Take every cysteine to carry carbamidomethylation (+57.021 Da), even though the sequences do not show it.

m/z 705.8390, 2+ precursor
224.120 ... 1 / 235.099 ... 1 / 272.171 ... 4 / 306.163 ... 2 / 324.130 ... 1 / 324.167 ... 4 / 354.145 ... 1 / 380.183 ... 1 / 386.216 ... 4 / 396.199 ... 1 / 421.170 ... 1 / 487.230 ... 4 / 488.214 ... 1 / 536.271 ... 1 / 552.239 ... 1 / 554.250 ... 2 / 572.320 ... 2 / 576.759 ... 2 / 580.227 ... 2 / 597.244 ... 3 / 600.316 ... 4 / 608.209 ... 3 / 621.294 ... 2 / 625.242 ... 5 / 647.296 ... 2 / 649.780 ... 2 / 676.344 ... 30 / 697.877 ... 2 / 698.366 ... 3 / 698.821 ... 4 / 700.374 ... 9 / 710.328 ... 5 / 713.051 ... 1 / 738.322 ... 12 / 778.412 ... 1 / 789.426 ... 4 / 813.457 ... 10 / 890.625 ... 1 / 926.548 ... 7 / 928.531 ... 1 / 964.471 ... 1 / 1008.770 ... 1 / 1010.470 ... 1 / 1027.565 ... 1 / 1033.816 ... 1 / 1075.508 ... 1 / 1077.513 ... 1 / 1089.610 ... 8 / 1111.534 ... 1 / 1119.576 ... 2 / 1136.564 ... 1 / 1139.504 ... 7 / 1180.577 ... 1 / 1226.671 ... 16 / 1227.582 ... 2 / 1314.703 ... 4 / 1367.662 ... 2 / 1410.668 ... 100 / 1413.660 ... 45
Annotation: no ion series assigned
Putative peptide: none found

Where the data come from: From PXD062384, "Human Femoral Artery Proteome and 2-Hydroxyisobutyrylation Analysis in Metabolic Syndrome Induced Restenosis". Sample from Homo sapiens. The protease here was trypsin. The data come from timsTOF Pro. Processing: isotope clusters collapsed and converted to charge 1; other peaks left as measured.